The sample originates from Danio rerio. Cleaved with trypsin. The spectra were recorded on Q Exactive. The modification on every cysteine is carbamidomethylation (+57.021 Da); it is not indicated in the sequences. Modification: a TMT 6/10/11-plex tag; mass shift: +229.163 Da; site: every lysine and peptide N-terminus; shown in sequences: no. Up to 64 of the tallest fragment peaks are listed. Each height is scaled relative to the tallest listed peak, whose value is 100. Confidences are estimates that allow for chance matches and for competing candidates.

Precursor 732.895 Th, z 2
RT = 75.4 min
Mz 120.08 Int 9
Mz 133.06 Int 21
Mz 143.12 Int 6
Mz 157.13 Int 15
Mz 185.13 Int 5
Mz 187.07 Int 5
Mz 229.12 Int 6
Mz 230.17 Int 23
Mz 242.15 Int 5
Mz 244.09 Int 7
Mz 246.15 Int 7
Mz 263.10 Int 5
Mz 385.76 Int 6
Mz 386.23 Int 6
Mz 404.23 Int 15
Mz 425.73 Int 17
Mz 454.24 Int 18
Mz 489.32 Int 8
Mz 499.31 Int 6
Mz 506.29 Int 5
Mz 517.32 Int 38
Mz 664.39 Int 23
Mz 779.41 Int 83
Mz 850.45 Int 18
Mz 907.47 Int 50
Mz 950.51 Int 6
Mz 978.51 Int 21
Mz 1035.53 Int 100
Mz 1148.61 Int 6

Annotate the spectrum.
y1 +N 133.06; y2 +L 246.15; b2 +SS 404.23; b3 +I 517.32; b4 +F 664.39; b5 +D 779.41; b6 +A 850.45; b7 +G 907.47; b8 +A 978.51; b9 +G 1035.53; b10 +I 1148.61; y2-NH3 229.12; b2-H2O 386.23; b3-H2O 499.31; a3 489.32; a8 950.51; int(IA-CO) 157.13; int(IA) 185.13; int(DA) 187.07; int(AGI) 242.15; int(DAG) 244.09; int(FD) 263.10; imm(F) 120.08; intact tag 230.17

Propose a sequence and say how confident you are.
#1 SSIFDAGAGIALN, confident, 99%

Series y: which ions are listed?
y1 and y2.

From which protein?
Glyceraldehyde-3-phosphate dehydrogenase (gapdh, Q5XJ10), residues 290 to 302.